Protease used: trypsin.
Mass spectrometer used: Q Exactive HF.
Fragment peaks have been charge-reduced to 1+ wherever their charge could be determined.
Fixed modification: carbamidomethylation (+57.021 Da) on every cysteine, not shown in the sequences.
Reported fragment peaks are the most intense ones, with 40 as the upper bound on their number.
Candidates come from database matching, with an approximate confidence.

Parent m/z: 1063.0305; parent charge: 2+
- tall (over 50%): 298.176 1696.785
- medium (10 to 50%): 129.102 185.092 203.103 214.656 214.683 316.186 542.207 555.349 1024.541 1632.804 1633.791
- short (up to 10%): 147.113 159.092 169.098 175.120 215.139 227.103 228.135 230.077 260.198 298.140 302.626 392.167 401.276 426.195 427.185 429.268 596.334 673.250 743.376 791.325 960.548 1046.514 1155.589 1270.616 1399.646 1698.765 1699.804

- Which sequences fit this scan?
  TTILPAEEDMPAIM[+15.9949]SSFKK
Posterior probability: 99%

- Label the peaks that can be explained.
  129.102 -> y1-H2O; 147.113 -> y1; 169.098 -> PA internal; 185.092 -> b2-H2O; 203.103 -> b2; 215.139 -> TI internal; 298.140 -> PAE internal; 298.176 -> b3-H2O; 316.186 -> b3; 401.276 -> a4; 427.185 -> PAEE internal; 429.268 -> b4; 542.207 -> PAEED internal; 596.334 -> y5; 673.250 -> PAEEDM internal; 743.376 -> y6; 960.548 -> y9-CH4SO; 1024.541 -> y9; 1155.589 -> y10; 1270.616 -> y11; 1399.646 -> y12; 1696.785 -> y15